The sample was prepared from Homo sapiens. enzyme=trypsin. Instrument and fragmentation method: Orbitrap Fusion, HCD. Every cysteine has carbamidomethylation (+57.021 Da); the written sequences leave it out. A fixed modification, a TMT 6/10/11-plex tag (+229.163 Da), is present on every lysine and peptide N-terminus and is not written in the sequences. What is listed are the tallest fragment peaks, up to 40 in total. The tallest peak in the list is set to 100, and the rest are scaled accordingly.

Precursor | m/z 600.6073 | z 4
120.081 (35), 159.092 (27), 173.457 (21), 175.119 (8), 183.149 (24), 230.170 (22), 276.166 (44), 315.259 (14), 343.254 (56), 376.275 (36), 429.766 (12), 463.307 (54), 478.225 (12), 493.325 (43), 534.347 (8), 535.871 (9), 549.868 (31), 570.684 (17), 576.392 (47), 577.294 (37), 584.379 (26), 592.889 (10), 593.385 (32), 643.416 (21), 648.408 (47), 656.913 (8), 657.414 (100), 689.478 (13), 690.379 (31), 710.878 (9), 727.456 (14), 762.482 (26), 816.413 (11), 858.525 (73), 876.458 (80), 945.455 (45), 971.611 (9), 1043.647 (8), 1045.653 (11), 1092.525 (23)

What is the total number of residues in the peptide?
Residue count: 17.

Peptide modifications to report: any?
Modifications to report: none.

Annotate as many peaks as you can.
175.119 y1 | 276.166 y2 | 478.225 y4 | 577.294 y5 | 690.379 y6 | 876.458 y7 | 493.325 b5 2+ | 549.868 b6 2+ | 593.385 b7 2+ | 657.414 b8 2+ | 762.482 b10 2+ | 584.379 b7-H2O 2+ | 648.408 b8-H2O 2+ | 159.092 imm W | 230.170 tag ion

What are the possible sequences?
* KIVEGISQPIWLVSDTR | firm, 99%

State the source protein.
Phosphomevalonate kinase (PMVK, Q15126), residues 94 to 110.

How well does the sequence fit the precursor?
Since the calculated m/z is 600.6070, the error works out to +0.5 ppm.

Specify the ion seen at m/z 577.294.
What appears at m/z 577.294 is y5, namely the last 5 residues (VSDTR), charge 1+.

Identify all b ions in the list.
b5, b6, b7, b8 and b10.